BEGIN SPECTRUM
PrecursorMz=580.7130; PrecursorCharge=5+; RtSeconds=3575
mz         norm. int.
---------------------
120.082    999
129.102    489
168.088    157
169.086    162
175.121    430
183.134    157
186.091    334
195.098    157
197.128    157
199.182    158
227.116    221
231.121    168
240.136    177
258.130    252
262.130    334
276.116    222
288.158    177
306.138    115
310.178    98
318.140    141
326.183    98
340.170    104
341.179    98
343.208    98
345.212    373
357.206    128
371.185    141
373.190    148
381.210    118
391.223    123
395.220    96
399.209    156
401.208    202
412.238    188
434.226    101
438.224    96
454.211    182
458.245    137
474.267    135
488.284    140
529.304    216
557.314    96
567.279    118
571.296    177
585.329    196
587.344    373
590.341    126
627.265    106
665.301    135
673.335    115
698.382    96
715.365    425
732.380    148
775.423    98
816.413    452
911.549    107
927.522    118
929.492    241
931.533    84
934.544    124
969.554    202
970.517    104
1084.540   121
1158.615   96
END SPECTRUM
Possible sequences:
* TKGQFQIKPDPEVQGGFIITGEKPER (very likely)
Theoretical neutral mass: 2898.5240 Da | Mass error: +1.6 ppm | Explained intensity: 28% | Bonds covered: 7 of 25 | From protein: GTPase Obg (obg, P0C1E6) | Protein positions: 366-391 | Observed mass: 2898.529 Da
Labelled peaks:
m/z 120.08: imm F
m/z 816.41: y7
m/z 175.12: y1
m/z 715.37: y6
m/z 929.49: y8
m/z 529.30: y4
m/z 401.21: y3
m/z 1084.54: b20-17(2+)
m/z 673.34: b6-17
m/z 341.18: KPD internal
m/z 931.53: b8

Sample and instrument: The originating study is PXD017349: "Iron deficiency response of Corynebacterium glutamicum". Taxon: Corynebacterium glutamicum ATCC 13032. Sample conditions: strain: ATCC 13032; genotype: wild type; material: cells; medium: glucose minimal medium; time: late exponential phase; treatment: regular iron; dose: 36 µM iron. Digestion was done with trypsin. Instrument for these spectra: TripleTOF 6600.